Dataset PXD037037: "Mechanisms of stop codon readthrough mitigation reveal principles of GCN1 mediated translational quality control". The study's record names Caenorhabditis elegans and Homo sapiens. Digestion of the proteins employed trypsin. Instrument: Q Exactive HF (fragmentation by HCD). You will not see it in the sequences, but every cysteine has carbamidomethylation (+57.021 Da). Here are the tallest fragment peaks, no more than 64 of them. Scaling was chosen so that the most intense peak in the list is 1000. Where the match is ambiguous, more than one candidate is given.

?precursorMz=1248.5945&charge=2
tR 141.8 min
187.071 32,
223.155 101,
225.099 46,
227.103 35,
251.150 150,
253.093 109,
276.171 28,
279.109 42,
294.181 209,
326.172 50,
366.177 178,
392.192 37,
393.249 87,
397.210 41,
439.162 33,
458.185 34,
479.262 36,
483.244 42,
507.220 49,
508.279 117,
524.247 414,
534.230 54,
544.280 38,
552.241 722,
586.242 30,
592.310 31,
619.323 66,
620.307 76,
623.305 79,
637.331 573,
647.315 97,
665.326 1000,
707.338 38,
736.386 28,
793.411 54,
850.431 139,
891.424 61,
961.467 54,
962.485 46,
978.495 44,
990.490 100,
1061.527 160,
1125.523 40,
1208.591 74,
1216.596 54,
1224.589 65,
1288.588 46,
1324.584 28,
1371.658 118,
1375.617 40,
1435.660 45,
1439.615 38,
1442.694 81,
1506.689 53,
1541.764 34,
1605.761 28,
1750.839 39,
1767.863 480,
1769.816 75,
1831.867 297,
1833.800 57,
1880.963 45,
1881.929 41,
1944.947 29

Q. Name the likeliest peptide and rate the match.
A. GELDHLPEVAFYM[+15.9949]QGGIDDVFK
Assignment confidence: 0.99

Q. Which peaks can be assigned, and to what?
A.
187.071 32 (b2),
223.155 101 (internal HL-CO),
225.099 46 (internal DH-CO),
227.103 35 (internal PE),
251.150 150 (internal HL),
253.093 109 (internal DH),
276.171 28 (y2-H2O),
279.109 42 (unassigned),
294.181 209 (y2),
326.172 50 (internal PEV),
366.177 178 (internal LDH),
392.192 37 (unassigned),
393.249 87 (y3),
397.210 41 (internal PEVA),
439.162 33 (internal YM[+15.9949]Q),
458.185 34 (unassigned),
479.262 36 (internal LDHL),
483.244 42 (unassigned),
507.220 49 (unassigned),
508.279 117 (y4),
524.247 414 (a5),
534.230 54 (b5-H2O),
544.280 38 (internal PEVAF),
552.241 722 (b5),
586.242 30 (unassigned),
592.310 31 (unassigned),
619.323 66 (unassigned),
620.307 76 (unassigned),
623.305 79 (y5),
637.331 573 (a6),
647.315 97 (b6-H2O),
665.326 1000 (b6),
707.338 38 (internal PEVAFY),
736.386 28 (y6),
793.411 54 (y7),
850.431 139 (y8),
891.424 61 (b8),
961.467 54 (y9-NH3),
962.485 46 (unassigned),
978.495 44 (y9),
990.490 100 (b9),
1061.527 160 (b10),
1125.523 40 (y10),
1208.591 74 (b11),
1216.596 54 (p-CH4SO²⁺),
1224.589 65 (y11-CH4SO),
1288.588 46 (y11),
1324.584 28 (unassigned),
1371.658 118 (b12),
1375.617 40 (unassigned),
1435.660 45 (y12),
1439.615 38 (unassigned),
1442.694 81 (y13-CH4SO),
1506.689 53 (y13),
1541.764 34 (y14-CH4SO),
1605.761 28 (y14),
1750.839 39 (unassigned),
1767.863 480 (y16-CH4SO),
1769.816 75 (unassigned),
1831.867 297 (y16),
1833.800 57 (unassigned),
1880.963 45 (unassigned),
1881.929 41 (unassigned),
1944.947 29 (y17)

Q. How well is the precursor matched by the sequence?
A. Calculated m/z 1248.5912 implies an error of +2.6 ppm.

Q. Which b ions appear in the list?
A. b2, b5, b6, b8, b9, b10, b11 and b12.